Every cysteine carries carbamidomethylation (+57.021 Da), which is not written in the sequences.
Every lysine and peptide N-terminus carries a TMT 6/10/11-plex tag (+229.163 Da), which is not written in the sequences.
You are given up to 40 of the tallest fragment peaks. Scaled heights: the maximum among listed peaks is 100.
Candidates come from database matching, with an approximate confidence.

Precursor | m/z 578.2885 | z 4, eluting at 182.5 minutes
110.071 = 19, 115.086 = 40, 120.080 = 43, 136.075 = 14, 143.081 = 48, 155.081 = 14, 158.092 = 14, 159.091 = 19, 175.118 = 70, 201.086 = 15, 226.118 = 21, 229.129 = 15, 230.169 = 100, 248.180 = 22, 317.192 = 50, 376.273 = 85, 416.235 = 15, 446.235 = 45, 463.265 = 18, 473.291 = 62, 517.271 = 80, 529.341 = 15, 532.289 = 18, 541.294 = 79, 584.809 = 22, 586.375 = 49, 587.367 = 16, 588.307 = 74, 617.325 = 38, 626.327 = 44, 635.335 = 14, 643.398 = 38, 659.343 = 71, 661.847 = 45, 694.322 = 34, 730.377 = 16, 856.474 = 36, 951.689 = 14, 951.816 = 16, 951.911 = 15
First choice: TAALGSGS(ph)PQSTAAAAAAAEAAR
Estimated confidence: 65%
Alternative assignments: TAALGS(ph)GSPQSTAAAAAAAEAAR (prob. 35%)
These differ only in where the modification sits.
From protein: Uncharacterized protein (CHLRE_10g458600v5, A0A2K3DBQ1)
Protein's organism: Chlamydomonas reinhardtii
Precursor neutral mass: 2309.125 Da
Fragment assignments (first sequence):
110.071 = 19 <none>, 115.086 = 40 <internal AA-CO>, 120.080 = 43 <none>, 136.075 = 14 <none>, 143.081 = 48 <internal AA>, 155.081 = 14 <none>, 158.092 = 14 <y1-NH3>, 159.091 = 19 <none>, 175.118 = 70 <y1>, 201.086 = 15 <internal AE>, 226.118 = 21 <internal PQ>, 229.129 = 15 <y2-NH3>, 230.169 = 100 <cleaved tag>, 248.180 = 22 <none>, 317.192 = 50 <y3>, 376.273 = 85 <none>, 416.235 = 15 <none>, 446.235 = 45 <y4>, 463.265 = 18 <none>, 473.291 = 62 <b3>, 517.271 = 80 <y5>, 529.341 = 15 <none>, 532.289 = 18 <none>, 541.294 = 79 <none>, 584.809 = 22 <none>, 586.375 = 49 <b4>, 587.367 = 16 <none>, 588.307 = 74 <y6>, 617.325 = 38 <none>, 626.327 = 44 <none>, 635.335 = 14 <none>, 643.398 = 38 <b5>, 659.343 = 71 <y7>, 661.847 = 45 <none>, 694.322 = 34 <none>, 730.377 = 16 <y8>, 856.474 = 36 <b8-H3PO4>, 951.689 = 14 <none>, 951.816 = 16 <none>, 951.911 = 15 <none>

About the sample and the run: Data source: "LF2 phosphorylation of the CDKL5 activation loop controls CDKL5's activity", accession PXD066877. The sample derives from Chlamydomonas reinhardtii. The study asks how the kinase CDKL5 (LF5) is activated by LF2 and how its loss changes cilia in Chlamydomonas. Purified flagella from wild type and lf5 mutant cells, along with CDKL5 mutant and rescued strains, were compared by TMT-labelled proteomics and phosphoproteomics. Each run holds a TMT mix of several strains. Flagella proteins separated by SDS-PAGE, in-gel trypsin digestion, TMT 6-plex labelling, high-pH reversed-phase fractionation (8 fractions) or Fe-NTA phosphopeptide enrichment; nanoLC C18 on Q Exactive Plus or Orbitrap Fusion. Experimental condition: method: TMT 6-plex, Q Exactive Plus. Protease for the digest: trypsin. Peptides were fragmented with HCD.